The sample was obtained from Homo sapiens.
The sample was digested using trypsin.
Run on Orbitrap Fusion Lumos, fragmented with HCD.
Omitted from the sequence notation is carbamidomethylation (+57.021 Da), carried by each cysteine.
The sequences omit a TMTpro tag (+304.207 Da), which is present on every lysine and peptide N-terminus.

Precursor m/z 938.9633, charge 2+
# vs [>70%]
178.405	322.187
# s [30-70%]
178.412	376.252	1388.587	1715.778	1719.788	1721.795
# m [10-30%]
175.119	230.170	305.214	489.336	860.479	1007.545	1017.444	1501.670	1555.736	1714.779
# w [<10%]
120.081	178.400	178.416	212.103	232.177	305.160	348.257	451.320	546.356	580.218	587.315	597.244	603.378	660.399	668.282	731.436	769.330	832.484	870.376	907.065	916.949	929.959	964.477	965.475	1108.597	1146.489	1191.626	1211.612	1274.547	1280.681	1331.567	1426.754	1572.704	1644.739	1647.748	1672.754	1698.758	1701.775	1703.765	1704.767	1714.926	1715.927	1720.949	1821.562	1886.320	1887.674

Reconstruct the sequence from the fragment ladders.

Precursor neutral mass is 1875.912 Da (m/z 938.9633, charge state 2+).

y ladder, read from the C-terminal end, beginning with water plus a proton (19.018):
y1 175.119: +156.101 = R
y2 322.187: +147.068 = F
y4 597.244: +275.057 = possibly C(+57.02) + D (order not shown)
y5 668.282: +71.038 = A
y6 769.330: +101.048 = T
y7 870.376: +101.046 = T
y8 1017.444: +147.068 = F
y9 1146.489: +129.045 = E
y? 1274.547: +128.058 = possibly Q, or A + G (order not shown)
y? 1331.567: +57.020 = G
y? 1388.587: +57.020 = G
y? 1501.670: +113.083 = L/I
End of the y ladder to MH+: 375.25 = A with the terminal +304.21

The b-ion series, read from the N-terminus, with a start of 1.007 (one proton):
b1 376.252: +375.245 = A with the terminal +304.21
b2 489.336: +113.084 = L/I
b3 546.356: +57.020 = G
b4 603.378: +57.022 = G
b5 660.399: +57.021 = G
b6 731.436: +71.037 = A
b7 860.479: +129.043 = E
b8 1007.545: +147.066 = F
b9 1108.597: +101.052 = T
b11 1280.681: +172.084 = possibly A + T (order not shown)
b13 1555.736: +275.055 = possibly C(+57.02) + D (order not shown)
The gap from the last b ion to the whole peptide (MH+, less water) is 303.17, which corresponds to possibly F + R (order not shown)

These steps get as far as ALGGGAEFTTA[275.055 Da]FR, leaving the gaps open. Each L may be isoleucine.

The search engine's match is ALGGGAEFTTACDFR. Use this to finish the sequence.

275.055: C[Carbamidomethyl]D, 275.058 by calculation
Total: 1875.911 Da calculated, 1875.912 Da from the precursor.

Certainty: near certain
Fragment assignments:
y2 322.187
b1 376.252
y13 1388.587
y14 1501.670
b13 1555.736
b2 489.336
y8 1017.444
b7 860.479
y1 175.119
intact tag 305.214
b8 1007.545
a1 348.257
y12 1331.567
b3 546.356
y11 1274.547
y6 769.330
b9 1108.597
b6 731.436
y5 668.282
y2-NH3 305.160
b10-H2O 1191.626
precursor-H2O^2 929.959
imm F 120.081
y9 1146.489
a7 832.484
y7 870.376
b11 1280.681
y4 597.244
b4 603.378
y4-NH3 580.218
b5 660.399